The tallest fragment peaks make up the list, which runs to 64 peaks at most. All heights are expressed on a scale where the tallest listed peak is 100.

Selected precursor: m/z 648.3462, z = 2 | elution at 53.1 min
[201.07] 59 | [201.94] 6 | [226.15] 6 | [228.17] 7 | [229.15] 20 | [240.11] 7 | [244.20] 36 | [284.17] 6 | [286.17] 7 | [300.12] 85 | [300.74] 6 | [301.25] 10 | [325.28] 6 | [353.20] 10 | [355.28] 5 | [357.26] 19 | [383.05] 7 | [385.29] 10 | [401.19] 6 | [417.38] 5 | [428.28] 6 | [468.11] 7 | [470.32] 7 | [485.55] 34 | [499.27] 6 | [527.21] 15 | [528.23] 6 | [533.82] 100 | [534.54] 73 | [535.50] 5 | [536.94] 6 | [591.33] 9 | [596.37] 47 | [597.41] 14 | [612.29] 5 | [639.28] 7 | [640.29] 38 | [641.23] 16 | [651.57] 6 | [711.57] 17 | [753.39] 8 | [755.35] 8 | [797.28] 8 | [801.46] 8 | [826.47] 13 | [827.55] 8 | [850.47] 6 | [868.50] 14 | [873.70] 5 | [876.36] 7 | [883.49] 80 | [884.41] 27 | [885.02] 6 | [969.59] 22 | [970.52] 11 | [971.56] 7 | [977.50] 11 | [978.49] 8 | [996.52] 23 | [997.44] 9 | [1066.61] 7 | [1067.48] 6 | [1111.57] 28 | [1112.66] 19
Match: ALDIGDDPAALPK
Posterior probability: 99%
Mods: none; Molecular formula: C57H94N14O20; Theoretical neutral mass: 1294.6769 Da; Precursor mass error: +0.7 ppm; Share of listed intensity explained: 48%; Bonds covered: 10 of 12; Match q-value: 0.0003; Precursor neutral mass: 1294.678 Da
Ion assignments: y2 (244.20), y3 (357.26), y4 (428.28), y5 (499.27), y6 (596.37), y7 (711.57), y8 (826.47), y9 (883.49), y10 (996.52), y11 (1111.57), b3 (300.12), b5 (470.32), b8 (797.28), b9 (868.50), y2-H2O (226.15), b9-H2O (850.47), a4 (385.29), parent-NH3²⁺ (640.29), y6 isotope (597.41), y8 isotope (827.55), y9 isotope (884.41), y10 isotope (997.44), y11 isotope (1112.66)

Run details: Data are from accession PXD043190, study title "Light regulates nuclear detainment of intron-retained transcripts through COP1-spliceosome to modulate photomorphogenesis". The analysed material came from Arabidopsis thaliana. The sample: genotype: DCS5 overexpression (YFP tag); treatment: immunoprecipitation bait DCS5 (YFP tag). Digestion of the proteins employed trypsin. Instrument = Orbitrap Fusion; fragmentation = HCD. Fragments were measured at unit resolution, so match them within 0.5 m/z.